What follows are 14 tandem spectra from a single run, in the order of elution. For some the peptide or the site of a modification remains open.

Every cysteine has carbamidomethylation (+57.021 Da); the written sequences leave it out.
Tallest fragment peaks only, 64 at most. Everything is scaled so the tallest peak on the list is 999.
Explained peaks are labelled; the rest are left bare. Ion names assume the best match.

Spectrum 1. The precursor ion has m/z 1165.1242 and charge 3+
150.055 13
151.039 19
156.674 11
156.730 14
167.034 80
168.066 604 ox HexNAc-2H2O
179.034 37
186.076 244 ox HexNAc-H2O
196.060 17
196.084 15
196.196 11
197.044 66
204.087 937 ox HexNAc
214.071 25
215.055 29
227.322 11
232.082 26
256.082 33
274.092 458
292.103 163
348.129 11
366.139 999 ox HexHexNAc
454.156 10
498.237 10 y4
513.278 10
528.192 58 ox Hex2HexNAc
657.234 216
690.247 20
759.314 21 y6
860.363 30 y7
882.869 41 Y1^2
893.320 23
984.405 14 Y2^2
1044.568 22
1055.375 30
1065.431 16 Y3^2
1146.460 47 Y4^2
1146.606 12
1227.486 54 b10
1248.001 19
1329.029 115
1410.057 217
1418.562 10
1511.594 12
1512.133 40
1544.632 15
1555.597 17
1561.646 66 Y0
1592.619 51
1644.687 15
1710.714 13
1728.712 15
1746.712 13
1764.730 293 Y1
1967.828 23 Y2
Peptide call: ISEENETTCYMGK, glycosylated (about 1931 Da of glycan, composition uncertain), taking the precursor as the M+1 isotope peak
How sure: 0.90

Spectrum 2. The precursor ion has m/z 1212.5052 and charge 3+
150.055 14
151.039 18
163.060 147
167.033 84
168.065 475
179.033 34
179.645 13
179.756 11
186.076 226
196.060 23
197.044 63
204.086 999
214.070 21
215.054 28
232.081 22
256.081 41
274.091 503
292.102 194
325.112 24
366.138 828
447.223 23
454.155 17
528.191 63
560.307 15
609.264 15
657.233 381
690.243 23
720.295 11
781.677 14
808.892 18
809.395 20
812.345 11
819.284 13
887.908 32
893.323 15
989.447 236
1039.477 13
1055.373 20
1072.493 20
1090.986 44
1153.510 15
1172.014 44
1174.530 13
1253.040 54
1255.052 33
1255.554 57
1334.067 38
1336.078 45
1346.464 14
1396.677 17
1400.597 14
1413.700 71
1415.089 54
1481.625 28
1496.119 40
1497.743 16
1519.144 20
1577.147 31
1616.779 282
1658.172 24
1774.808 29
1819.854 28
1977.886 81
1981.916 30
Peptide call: unassigned

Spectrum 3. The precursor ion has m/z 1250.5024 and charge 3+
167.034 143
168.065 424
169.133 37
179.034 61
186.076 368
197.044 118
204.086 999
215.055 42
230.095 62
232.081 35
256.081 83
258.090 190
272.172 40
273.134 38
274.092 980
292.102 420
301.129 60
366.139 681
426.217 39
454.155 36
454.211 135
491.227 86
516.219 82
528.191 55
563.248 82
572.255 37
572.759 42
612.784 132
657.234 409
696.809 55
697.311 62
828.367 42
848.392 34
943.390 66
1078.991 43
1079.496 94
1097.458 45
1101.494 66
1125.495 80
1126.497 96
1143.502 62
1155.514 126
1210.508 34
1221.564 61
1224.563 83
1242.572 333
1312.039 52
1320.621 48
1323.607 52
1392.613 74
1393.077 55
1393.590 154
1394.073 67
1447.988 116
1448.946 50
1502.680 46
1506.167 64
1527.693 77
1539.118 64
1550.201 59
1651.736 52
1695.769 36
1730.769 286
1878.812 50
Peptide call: unassigned

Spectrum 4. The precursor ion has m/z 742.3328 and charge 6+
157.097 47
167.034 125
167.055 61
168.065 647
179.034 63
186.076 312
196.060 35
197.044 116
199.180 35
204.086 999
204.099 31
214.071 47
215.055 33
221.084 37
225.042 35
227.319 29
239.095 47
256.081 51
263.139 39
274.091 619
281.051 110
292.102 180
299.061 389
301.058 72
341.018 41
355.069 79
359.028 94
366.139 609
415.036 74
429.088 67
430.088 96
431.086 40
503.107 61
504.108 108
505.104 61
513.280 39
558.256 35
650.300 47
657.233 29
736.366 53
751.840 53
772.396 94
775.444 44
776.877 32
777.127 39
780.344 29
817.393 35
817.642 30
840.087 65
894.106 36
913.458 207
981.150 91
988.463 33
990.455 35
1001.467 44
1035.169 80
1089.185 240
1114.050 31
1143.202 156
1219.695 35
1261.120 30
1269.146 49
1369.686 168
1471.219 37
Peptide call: no peptide assigned

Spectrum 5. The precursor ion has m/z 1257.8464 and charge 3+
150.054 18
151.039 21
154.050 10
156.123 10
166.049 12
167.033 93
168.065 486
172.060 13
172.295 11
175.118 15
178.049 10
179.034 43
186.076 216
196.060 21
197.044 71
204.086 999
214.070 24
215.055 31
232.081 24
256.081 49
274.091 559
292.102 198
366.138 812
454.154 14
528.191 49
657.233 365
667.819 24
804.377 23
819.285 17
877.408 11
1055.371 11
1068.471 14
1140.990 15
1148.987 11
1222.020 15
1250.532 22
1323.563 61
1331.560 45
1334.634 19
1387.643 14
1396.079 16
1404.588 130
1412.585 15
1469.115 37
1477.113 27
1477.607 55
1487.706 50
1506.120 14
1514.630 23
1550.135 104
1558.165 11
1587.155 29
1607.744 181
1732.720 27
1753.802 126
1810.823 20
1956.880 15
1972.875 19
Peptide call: no peptide assigned

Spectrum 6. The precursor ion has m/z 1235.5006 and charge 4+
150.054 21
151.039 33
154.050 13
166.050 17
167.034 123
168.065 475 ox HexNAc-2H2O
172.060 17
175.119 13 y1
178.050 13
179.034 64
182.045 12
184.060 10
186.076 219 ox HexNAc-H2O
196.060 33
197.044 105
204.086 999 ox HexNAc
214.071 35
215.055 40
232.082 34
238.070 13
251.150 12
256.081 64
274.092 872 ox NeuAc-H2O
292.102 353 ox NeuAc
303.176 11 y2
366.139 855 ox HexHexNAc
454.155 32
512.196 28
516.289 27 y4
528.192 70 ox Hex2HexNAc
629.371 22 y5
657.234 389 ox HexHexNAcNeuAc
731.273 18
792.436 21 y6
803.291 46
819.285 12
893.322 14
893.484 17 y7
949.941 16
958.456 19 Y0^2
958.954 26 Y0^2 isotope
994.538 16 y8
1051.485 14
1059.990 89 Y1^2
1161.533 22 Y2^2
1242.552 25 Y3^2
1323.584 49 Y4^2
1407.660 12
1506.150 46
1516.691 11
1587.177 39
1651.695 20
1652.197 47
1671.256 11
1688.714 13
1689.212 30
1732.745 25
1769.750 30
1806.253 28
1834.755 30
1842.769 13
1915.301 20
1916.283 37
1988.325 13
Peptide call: QDQCIYNTTYLNVQR with an N-glycan of about 3023 Da, composition not settled
How sure: 0.90

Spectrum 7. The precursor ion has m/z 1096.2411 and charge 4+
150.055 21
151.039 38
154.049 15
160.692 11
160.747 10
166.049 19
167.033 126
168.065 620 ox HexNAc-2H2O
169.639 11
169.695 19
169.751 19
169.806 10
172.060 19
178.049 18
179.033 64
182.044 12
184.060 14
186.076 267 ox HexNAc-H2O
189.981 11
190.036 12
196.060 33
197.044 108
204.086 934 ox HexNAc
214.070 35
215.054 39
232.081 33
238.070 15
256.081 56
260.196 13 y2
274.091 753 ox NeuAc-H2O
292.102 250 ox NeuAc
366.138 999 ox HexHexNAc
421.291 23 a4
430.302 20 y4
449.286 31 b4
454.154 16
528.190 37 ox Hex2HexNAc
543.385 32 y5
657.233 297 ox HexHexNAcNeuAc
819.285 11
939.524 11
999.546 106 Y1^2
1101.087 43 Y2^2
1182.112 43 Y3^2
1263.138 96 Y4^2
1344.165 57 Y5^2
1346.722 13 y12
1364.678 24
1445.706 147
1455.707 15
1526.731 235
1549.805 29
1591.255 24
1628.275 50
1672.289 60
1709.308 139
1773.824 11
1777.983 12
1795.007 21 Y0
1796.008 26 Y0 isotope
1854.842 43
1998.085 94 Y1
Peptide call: VVLHPNYSQVDIGLIK carrying about 2587 Da of N-glycan of unsettled composition
How sure: 0.90

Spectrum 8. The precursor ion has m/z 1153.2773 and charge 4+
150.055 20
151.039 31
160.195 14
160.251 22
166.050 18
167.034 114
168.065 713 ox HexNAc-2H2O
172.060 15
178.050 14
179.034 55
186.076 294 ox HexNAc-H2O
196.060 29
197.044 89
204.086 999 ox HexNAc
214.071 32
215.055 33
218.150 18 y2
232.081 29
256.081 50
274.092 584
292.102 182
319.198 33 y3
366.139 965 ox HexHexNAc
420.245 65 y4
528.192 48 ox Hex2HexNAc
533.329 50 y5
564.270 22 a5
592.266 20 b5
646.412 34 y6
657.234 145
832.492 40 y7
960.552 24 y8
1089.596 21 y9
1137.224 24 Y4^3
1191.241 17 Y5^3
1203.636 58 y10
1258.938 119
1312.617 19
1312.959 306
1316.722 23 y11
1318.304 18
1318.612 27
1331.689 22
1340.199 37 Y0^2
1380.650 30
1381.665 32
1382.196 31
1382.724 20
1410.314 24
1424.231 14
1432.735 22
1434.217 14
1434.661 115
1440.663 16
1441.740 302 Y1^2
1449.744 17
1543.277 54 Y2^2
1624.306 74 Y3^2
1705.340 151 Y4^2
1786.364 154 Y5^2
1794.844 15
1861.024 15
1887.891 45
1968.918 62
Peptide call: MVSHHNLTTGATLINEQWLLTTAK with an N-glycan of about 1931 Da, composition not settled
How sure: 0.90

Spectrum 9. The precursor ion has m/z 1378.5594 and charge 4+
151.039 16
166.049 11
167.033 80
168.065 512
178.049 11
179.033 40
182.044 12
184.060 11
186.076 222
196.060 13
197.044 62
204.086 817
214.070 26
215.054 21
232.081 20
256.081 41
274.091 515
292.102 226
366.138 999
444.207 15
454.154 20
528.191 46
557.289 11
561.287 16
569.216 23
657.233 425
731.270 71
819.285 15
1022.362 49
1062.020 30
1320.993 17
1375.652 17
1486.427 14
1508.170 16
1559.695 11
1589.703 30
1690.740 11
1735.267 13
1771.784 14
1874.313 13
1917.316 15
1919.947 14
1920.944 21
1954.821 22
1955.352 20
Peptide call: none found

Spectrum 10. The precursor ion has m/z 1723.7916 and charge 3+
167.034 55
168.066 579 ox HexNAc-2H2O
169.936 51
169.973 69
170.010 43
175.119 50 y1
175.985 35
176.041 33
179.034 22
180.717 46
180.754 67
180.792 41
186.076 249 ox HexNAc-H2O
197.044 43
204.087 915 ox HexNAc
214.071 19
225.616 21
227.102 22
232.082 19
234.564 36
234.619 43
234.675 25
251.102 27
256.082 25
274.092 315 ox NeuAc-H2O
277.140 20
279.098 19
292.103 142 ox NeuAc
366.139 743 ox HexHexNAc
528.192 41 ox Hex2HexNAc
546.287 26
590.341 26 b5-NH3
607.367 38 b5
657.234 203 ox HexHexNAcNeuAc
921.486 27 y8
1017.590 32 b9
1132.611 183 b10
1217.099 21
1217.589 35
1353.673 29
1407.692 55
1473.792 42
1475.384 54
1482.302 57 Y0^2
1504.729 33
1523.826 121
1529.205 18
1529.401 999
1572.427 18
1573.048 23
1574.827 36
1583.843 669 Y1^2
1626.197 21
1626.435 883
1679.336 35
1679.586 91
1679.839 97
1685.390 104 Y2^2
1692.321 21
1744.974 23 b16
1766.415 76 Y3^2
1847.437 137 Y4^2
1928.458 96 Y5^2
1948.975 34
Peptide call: LSLHRPALEDLLLGSEAN[+2204.7724]LTCTLTGLR with an M+1 precursor
How sure: 0.90
Formula: C212H355N43O102S
Bond coverage: 6 of 26
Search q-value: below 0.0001

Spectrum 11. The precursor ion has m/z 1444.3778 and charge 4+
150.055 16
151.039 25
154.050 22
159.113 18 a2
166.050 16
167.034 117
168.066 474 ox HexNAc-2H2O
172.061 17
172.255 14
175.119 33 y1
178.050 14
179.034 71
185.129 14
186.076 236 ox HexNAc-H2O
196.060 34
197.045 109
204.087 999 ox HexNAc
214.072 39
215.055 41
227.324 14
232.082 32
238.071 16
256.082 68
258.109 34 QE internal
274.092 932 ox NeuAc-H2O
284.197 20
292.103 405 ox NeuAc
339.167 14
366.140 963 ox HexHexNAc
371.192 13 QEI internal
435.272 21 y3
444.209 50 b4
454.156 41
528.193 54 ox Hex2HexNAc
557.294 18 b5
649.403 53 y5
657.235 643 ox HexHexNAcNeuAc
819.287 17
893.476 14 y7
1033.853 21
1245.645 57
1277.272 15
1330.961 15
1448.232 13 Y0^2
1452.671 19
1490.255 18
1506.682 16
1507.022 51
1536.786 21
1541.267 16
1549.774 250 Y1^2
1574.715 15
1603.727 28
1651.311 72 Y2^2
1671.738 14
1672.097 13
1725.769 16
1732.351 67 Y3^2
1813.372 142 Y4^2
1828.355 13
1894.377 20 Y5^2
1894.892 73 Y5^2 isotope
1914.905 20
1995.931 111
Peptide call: SVQEIQATFFYFTPNKTEDTIFLR plus an N-glycan near 2879 Da; its composition is open
How sure: 0.90

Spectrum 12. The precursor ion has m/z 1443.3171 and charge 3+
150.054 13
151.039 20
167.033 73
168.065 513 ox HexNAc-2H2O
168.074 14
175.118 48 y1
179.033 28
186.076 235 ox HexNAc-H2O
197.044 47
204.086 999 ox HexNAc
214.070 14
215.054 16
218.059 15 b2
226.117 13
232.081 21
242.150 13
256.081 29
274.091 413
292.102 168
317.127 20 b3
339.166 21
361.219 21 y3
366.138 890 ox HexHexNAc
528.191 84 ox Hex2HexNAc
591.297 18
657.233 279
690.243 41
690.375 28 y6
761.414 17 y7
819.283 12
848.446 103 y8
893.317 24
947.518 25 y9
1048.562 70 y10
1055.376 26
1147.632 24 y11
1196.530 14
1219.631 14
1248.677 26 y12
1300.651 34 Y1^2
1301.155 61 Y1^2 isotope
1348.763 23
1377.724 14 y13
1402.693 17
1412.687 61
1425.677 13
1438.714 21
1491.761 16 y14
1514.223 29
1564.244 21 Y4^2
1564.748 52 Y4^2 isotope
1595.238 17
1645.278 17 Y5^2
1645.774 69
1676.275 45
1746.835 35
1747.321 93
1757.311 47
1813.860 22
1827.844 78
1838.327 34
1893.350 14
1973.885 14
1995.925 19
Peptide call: GCVLLSYLNETVTVSASLESVR with an N-glycan of about 1931 Da, composition not settled
How sure: 0.90

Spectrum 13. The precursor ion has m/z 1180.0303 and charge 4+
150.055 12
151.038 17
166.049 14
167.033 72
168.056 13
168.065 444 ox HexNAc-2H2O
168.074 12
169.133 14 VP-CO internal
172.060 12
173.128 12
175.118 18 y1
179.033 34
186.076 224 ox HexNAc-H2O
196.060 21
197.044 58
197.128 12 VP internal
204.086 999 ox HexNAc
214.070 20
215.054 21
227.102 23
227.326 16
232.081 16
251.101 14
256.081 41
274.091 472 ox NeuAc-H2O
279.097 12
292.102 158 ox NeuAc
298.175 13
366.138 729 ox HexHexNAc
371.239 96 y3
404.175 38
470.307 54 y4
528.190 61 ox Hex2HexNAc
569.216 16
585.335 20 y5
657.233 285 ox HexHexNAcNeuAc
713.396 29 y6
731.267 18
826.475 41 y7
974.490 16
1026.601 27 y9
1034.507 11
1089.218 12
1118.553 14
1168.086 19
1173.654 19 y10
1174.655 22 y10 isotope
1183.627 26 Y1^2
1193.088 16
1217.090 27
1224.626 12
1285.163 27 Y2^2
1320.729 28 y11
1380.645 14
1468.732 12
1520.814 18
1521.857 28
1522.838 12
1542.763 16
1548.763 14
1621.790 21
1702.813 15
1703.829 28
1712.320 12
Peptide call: VSNQTLSLFFTVLQDVPVR plus an N-glycan near 2554 Da; its composition is open
How sure: 0.90

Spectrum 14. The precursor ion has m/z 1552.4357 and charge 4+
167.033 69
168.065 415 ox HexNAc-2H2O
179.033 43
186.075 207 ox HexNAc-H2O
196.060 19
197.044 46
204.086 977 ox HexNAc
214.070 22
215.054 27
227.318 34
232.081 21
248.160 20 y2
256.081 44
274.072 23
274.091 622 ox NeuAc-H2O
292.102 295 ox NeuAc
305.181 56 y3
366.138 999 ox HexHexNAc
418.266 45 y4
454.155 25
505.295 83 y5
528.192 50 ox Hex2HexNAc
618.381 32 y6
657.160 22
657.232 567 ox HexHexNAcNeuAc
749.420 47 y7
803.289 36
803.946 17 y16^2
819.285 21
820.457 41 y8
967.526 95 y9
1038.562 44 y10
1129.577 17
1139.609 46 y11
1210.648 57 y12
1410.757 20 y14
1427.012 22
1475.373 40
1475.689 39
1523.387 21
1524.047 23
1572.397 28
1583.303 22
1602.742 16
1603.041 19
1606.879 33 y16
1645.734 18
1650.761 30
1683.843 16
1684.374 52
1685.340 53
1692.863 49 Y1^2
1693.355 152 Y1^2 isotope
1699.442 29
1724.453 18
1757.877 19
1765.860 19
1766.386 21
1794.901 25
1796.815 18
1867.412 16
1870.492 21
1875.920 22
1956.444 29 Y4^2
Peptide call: QLAHQSN[+3023.0529]STNIFFSPVSIATAFAMLSLGTK with an M+2 precursor
How sure: 0.90
Formula: C258H411N45O127S
Bond coverage: 13 of 29
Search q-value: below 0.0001

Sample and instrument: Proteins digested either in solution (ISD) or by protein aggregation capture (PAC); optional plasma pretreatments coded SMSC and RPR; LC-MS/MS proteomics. Sample details: material: plasma. The protease here was trypsin. Fragmentation: HCD.